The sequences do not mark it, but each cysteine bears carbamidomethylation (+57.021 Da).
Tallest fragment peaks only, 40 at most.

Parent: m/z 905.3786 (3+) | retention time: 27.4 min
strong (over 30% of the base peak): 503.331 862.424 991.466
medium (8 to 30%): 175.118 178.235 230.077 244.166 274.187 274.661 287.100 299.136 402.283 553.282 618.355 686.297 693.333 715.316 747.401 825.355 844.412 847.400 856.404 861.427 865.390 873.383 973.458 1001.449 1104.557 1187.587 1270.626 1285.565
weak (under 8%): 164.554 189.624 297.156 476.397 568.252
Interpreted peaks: y1 (175.118) | b2 (230.077) | y2 (274.187) | b3 (287.100) | y3 (402.283) | y4 (503.331) | y5 (618.355) | y6 (747.401) | y7-H2O (844.412) | y7 (862.424) | y8-H2O (973.458) | y8 (991.466) | y9 (1104.557) | y10-H3PO4 (1187.587) | y10 (1285.565)
Leading candidate: NDGVKESSES(ph)TNTT(ph)IEDEDTKVR [10%]; else NDGVKES(ph)SESTNTT(ph)IEDEDTKVR [10%]; else NDGVKESS(ph)ESTNTT(ph)IEDEDTKVR [10%]; else NDGVKES(ph)SES(ph)TNTTIEDEDTKVR [10%]; else something unlisted [60%]
The peaks do not settle the modification site.

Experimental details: Species: Mus musculus. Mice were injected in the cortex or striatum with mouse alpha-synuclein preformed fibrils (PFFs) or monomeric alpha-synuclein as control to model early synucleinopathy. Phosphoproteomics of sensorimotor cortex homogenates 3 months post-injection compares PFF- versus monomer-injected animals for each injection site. Experimental condition: strain: C57; material: sensorimotor cortex homogenate; treatment: monomeric alpha-synuclein (control); time: 3 months post-injection; extract: phosphopeptide enrichment (PolyMAC). Protease used: trypsin. The mass spectrometer used was Orbitrap Fusion Lumos, with HCD as the fragmentation method.